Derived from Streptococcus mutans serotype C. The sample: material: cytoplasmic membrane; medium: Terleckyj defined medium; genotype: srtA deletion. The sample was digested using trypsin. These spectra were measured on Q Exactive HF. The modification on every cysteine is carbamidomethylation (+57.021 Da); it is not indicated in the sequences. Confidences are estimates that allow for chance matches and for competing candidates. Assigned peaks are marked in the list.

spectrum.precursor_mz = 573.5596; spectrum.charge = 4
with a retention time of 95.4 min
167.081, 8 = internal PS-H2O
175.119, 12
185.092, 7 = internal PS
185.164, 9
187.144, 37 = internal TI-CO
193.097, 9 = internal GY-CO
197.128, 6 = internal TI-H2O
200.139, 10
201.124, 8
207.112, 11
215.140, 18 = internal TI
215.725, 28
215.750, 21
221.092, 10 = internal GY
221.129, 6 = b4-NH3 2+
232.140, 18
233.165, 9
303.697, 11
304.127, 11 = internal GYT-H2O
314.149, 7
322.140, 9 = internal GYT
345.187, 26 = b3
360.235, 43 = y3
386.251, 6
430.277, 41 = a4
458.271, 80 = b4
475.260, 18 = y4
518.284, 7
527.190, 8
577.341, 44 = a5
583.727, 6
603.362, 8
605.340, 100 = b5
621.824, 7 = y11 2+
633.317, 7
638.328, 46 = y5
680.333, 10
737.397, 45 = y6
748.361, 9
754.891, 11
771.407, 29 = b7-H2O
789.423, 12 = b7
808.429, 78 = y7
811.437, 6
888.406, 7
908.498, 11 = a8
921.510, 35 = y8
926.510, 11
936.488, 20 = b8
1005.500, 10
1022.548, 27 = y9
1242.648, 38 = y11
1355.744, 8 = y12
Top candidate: RSTIFPSFIGYTIAVYDGRK
Match confidence: 0.99
Lower-ranked matches: nothing close
Mods: none; Molecular formula: C107H163N27O29; Intensity explained: 77%; Cleavages seen: 13 of 19; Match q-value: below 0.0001; From protein: Small ribosomal subunit protein uS19 (rpsS, A0AAX1K100); Organism: Streptococcus mutans